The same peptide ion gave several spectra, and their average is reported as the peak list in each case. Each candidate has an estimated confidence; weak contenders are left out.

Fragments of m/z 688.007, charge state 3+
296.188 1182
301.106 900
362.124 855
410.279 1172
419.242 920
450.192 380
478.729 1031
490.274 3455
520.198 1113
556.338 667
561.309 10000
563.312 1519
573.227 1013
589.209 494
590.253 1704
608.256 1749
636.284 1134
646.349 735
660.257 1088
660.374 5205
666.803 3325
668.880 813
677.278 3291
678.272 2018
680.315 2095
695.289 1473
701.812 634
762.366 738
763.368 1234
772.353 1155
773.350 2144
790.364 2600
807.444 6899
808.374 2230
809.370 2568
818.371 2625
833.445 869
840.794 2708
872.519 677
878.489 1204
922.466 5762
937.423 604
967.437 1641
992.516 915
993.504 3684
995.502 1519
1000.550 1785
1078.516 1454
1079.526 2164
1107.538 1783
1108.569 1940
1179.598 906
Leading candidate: QYSASASLFNADFVAAMIR
Confidence: very strong, 99%
Formula: C92H140N24O28S | Calculated mass: 2060.9990 Da | Explained intensity: 56%
Annotated peaks:
ion	m/z
y3 +MIR	419.242
y4 +A	490.274
y5 +A	561.309
y6 +V	660.374
y7 +F	807.444
y8 +D	922.466
y9 +A	993.504
y10 +N	1107.538
b4	450.192
b6 +SA	608.256
b7 +S	695.289
b8 +L	808.374
b3-NH3	362.124
b5-NH3	520.198
b6-H2O	590.253
b7-H2O	677.278
b7-NH3	678.272
b8-H2O	790.364
b9-H2O	937.423
internal NAD	301.106

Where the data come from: The specimen is from Zea mays. Acquired with CID fragmentation.